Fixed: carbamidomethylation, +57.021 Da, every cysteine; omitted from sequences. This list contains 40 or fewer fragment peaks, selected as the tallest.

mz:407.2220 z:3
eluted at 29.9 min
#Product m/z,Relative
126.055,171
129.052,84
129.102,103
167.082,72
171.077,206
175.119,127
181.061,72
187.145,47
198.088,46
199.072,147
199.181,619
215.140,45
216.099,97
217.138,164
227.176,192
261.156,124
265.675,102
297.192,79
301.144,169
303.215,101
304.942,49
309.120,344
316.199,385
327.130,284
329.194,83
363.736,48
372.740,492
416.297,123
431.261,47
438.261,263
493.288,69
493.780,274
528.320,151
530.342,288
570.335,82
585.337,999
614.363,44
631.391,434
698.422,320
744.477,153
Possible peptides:
#1 ESQMLTNLKR, probability 99%
Modified residues: none | Calculated monoisotopic mass: 1218.6391 Da | Explained intensity: 46% | Bond coverage: 7 of 9 | Protein: Centromere protein U (CENPU, Q71F23) | Residues: 295-304 | Organism: Homo sapiens
Ions assigned: 175.119 y1; 303.215 y2; 416.297 y3; 530.342 y4; 265.675 y4++; 631.391 y5; 316.199 y5++; 744.477 y6; 372.740 y6++; 438.261 y7++; 614.363 y5-NH3; 363.736 y6-H2O++; 493.288 y8-H2O++; 493.780 y8-NH3++; 199.072 b2-H2O; 327.130 b3-H2O; 187.145 int(LT-CO); 198.088 int(SQ-H2O); 215.140 int(LT); 216.099 int(SQ)

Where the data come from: Sampled organism(s): Homo sapiens. Protease: trypsin. How were the ions fragmented? By HCD.